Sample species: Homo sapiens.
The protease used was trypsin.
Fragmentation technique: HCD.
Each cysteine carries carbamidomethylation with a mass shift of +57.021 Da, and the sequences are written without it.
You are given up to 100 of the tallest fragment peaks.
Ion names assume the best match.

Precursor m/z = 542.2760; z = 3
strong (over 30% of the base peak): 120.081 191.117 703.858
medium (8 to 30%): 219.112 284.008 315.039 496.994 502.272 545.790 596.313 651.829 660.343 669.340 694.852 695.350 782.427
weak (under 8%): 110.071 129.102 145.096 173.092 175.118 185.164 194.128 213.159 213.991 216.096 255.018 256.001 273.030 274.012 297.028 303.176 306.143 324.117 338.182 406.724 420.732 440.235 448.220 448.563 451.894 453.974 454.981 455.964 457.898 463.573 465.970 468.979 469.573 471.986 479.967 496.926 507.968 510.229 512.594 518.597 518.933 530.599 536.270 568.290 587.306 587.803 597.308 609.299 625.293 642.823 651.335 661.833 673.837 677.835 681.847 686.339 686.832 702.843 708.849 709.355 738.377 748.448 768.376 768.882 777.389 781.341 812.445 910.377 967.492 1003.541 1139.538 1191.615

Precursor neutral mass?
Computed: 1623.806 Da. Method: (m/z − 1.00728) × 3.

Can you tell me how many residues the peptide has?
It contains 13 residues.

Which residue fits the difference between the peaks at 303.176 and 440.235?
The match is histidine (H): gap 137.059, residue mass 137.059.

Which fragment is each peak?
{"y1": 175.118, "y2": 303.176, "y3": 440.235, "y9": 1191.615, "y9^2": 596.313, "y10^2": 660.343, "y11^2": 703.858, "y11^3": 469.573, "y12^2": 777.389, "y12^3": 518.597, "b2": 219.112, "b3": 306.143, "b11^2": 661.833, "y9-H2O^2": 587.306, "y9-NH3^2": 587.803, "y10-H2O^2": 651.335, "y10-NH3^2": 651.829, "y11-H2O^2": 694.852, "y11-NH3^2": 695.350, "y12-H2O^2": 768.376, "y12-NH3^2": 768.882, "a2": 191.117, "prec-H2O^3": 536.270, "int(SQ)": 216.096, "imm(H)": 110.071, "imm(F)": 120.081, "y12^3 13C": 518.933}

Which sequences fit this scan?
AFSQKSYLM[+15.9949]LHQR [good, 90%]